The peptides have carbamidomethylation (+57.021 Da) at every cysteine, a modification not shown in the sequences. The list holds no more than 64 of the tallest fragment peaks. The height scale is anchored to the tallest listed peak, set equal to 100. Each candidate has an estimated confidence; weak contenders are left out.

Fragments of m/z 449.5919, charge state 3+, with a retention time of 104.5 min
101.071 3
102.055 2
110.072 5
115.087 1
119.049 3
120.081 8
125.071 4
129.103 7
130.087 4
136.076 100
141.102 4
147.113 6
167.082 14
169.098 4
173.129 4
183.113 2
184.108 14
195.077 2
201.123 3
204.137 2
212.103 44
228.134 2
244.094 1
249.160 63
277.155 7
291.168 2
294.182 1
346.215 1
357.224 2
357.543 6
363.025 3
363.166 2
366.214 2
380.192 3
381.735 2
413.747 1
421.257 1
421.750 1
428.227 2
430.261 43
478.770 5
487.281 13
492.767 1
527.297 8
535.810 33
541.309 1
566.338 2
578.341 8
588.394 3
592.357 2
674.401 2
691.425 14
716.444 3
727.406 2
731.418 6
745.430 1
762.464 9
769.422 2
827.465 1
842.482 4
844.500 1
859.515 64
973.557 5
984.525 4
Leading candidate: YLPNPALQRFK [very high]
PTMs: none | Mass error: +2.4 ppm | Explained intensity: 85% | Protein: Cytochrome P450 1A2 (CYP1A2, P05177) | Protein positions: 244-254 | Observed mass: 1345.754 Da
Fragment matches:
  147.11 y1
  294.18 y2
  578.34 y4
  691.43 y5
  346.22 y5++
  762.46 y6
  381.74 y6++
  859.52 y7
  430.26 y7++
  973.56 y8
  487.28 y8++
  535.81 y9++
  357.54 y9+++
  592.36 y10++
  277.16 b2
  769.42 b7
  527.30 b9++
  129.10 y1-H2O
  130.09 y1-NH3
  674.40 y5-NH3
  745.43 y6-NH3
  842.48 y7-NH3
  421.75 y7-NH3++
  478.77 y8-NH3++
  249.16 a2
  141.10 PA-CO internal
  169.10 PA internal
  184.11 PN-CO internal
  212.10 PN internal
  380.19 PNPA internal
  566.34 PALQR internal
  101.07 imm(Q)
  120.08 imm(F)
  136.08 imm(Y)
Further peaks fit a co-eluting peptide: SLRIQEQVQQTLARK/4 at m/z 450.26, with b2 201.12, b3 357.22, y6 716.44, b6 727.41, y7 844.50

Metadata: The material is from Homo sapiens. Sample conditions: method: Q Exactive, LC-MS/MS. The protein sample was treated with trypsin for digestion. Peptides were fragmented with HCD.